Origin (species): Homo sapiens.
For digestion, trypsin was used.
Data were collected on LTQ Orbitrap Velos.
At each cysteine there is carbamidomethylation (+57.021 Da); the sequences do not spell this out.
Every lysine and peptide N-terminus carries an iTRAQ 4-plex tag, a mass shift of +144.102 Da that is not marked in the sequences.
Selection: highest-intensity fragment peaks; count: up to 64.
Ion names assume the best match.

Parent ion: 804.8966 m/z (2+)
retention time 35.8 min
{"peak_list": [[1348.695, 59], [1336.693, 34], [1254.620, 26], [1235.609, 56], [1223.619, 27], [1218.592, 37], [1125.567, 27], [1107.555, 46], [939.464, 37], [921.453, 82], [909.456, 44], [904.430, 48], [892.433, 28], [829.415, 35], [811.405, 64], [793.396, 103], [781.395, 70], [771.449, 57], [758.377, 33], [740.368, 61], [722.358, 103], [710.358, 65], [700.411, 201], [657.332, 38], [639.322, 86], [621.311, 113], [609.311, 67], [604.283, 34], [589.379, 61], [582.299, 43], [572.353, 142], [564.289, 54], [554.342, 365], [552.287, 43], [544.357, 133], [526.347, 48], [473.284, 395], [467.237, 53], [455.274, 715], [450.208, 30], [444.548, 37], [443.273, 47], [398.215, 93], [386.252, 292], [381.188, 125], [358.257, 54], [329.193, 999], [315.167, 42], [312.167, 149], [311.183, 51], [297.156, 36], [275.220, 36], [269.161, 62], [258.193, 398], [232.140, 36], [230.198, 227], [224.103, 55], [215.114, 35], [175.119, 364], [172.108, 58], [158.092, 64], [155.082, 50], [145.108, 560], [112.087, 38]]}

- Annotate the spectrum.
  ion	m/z
y1 +R	175.119
y2 +G	232.140
y3 +P	329.193
b1 +L	258.193
b2 +Q	386.252
b3 +S	473.284
b4 +V	572.353
b5 +Q	700.411
b6 +A	771.449
y1-NH3	158.092
y2-NH3	215.114
y3-H2O	311.183
y3-NH3	312.167
y4-H3PO4	398.215
y6-H3PO4	582.299
y7-H3PO4	639.322
y8-H3PO4	740.368
y9-H3PO4	811.405
y10-H3PO4	939.464
y12-H3PO4	1125.567
b3-H2O	455.274
b4-H2O	554.342
b13-H3PO4	1336.693
a1	230.198
a2	358.257
a4	544.357
int GP	155.082
int QSV-H2O	297.156
int QSV	315.167
imm. R-NH3	112.087
whole tag	145.108

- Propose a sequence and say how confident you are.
  LQSVQATGPSS[Phospho]PGR
Certainty: strong

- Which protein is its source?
  Colorectal mutant cancer protein (MCC, P23508), residues 284 to 297.

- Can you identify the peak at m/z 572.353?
  Ion: b4. m/z: 572.353. Corresponds to the first 4 residues (LQSV), charge 1+.